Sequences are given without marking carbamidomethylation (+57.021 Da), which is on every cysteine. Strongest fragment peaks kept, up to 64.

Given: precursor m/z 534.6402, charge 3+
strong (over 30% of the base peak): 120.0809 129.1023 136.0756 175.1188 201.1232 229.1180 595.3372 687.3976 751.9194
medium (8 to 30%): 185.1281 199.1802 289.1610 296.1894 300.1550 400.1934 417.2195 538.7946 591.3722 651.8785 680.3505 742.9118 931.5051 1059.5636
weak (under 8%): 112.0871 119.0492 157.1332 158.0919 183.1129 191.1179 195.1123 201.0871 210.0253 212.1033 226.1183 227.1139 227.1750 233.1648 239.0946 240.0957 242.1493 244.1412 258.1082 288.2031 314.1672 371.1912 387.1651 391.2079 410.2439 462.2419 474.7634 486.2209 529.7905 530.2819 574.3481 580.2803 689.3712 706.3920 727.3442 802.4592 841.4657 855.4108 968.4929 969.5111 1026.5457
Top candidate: VEALIQEIDFLRR
Match probability: 99%
PTMs: none | Chemical formula: C72H120N20O21 | Calculated monoisotopic mass: 1600.8937 Da | Bonds covered: 10 of 12 | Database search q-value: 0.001 | Observed mass: 1600.899 Da | Peptide ends: one end was not made by the enzyme
Annotation: y11++ = 687.40, a2 = 201.12, imm. F = 120.08, b2 = 229.12, y12++ = 751.92, y1 = 175.12, y9++ = 595.34, y4 = 591.37, y10++ = 651.88, b3 = 300.16, y8++ = 538.79, y12-H2O++ = 742.91, y4++ = 296.19, int. LI-CO = 199.18, int. AL = 185.13, y7-NH3 = 931.51, y8-NH3 = 1059.56, int. IQ = 242.15, y8-NH3++ = 530.28, y5-NH3 = 689.37, y6++ = 410.24, int. AL-CO = 157.13, int. QE-H2O = 240.10, imm. R-NH3 = 112.09, y8-H2O++ = 529.79, int. IQE = 371.19, int. EA = 201.09, y6-NH3 = 802.46, y4-NH3 = 574.35, y1-NH3 = 158.09, y5 = 706.39, y7++ = 474.76, int. QEID = 486.22, int. QE = 258.11, int. LI = 227.18

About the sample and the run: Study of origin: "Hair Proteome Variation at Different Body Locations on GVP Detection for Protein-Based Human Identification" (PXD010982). Taxonomy: Homo sapiens. Conditions of this sample: material: hair. The proteins underwent trypsin digestion. Fragment spectra were generated by HCD and measured on Q Exactive.